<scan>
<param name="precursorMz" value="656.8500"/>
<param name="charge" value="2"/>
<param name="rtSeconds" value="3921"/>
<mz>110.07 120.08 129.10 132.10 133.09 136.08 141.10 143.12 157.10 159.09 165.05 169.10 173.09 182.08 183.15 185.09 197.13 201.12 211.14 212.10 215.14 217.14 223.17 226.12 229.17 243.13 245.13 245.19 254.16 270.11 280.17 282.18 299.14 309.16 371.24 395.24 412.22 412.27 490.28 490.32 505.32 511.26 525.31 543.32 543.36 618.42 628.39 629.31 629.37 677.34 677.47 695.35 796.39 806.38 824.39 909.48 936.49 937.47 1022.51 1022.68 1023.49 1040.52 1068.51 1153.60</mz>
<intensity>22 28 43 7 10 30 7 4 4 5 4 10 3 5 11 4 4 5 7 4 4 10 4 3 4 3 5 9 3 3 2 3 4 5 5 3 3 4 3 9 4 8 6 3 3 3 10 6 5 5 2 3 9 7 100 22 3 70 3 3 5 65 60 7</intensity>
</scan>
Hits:
* RPQEPSEIMIL | 99%
Explained intensity: 51%
Bond coverage: 7 of 10
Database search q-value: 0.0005
Organism: Homo sapiens
Precursor neutral mass: 1311.685 Da
Annotated peaks: 824.39 [b7] | 937.47 [b8] | 1040.52 [a9] | 1068.51 [b9] | 909.48 [a8] | 245.19 [y2] | 796.39 [a7] | 511.26 [b4] | 132.10 [y1] | 806.38 [b7-H2O] | 677.34 [b6-H2O] | 695.35 [b6] | 254.16 [b2]

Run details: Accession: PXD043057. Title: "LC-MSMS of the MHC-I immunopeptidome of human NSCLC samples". The origin of the sample is Homo sapiens. Conditions of this sample: material: lung tumor tissue; clinical group: non-small cell lung carcinoma; extract: MHC class I immunoprecipitation (W6/32), eluted peptides. The peptides under study were measured in the absence of a protease digestion step. The instrument was orbitrap.